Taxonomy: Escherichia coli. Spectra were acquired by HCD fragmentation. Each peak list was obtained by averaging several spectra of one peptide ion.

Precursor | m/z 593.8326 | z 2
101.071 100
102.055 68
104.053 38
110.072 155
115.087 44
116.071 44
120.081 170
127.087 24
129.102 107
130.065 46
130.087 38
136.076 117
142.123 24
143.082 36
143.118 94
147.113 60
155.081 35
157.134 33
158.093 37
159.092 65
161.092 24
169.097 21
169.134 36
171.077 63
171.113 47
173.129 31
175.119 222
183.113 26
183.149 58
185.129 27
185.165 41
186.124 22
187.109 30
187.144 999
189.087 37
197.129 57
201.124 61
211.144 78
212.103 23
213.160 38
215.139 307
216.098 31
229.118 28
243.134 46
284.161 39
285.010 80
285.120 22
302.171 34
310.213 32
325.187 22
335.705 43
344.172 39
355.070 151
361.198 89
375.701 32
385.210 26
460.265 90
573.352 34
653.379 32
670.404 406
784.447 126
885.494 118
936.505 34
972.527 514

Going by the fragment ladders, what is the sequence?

The precursor appears at m/z 593.8326 with charge 2+; its neutral mass is 1185.651 Da.

In the y series, reading runs from the C-terminus and begins at water plus a proton (19.018):
y1 175.119: +156.101 = R
y2 361.198: +186.079 = W
y3 460.265: +99.067 = V
y4 573.352: +113.087 = L/I
y5 670.404: +97.052 = P
y6 784.447: +114.043 = N
y7 885.494: +101.047 = T
y8 972.527: +87.033 = S
The gap from the last y ion to the whole peptide (MH+) is 214.13, which corresponds to a gap that could be L/I + T

b ladder (N-terminus first), start = proton (1.007):
b2 215.139: +214.132 = a gap that could be L/I + T
b3 302.171: +87.032 = S

Reading, N- to C-terminus: <gap 214.132>STNPLVWR (unresolved stretches are given as masses). I and L are not distinguished.

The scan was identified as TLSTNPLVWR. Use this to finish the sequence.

214.132: TL, 214.132 by calculation
The peptide's calculated mass is 1185.651 Da.

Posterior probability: 99%
Identified fragments:
a2 187.144
y8 972.527
y5 670.404
b2 215.139
y1 175.119
y6 784.447
y7 885.494
y3 460.265
y2 361.198
int(PL) 211.144
W immonium 159.092
int(ST-H2O) 171.077
int(LS) 201.124
int(PL-CO) 183.149
b2-H2O 197.129
y5^2+ 335.705
int(LV-CO) 185.165
b3-H2O 284.161
y2-NH3 344.172
int(LV) 213.160
y1-NH3 158.093
int(ST) 189.087
y4 573.352
b3 302.171
int(PLV) 310.213
y5-NH3 653.379
int(LS-CO) 173.129
int(TN) 216.098
int(LS-H2O) 183.113
b4-H2O 385.210
int(ST-CO) 161.092
int(NP) 212.103
int(NPL) 325.187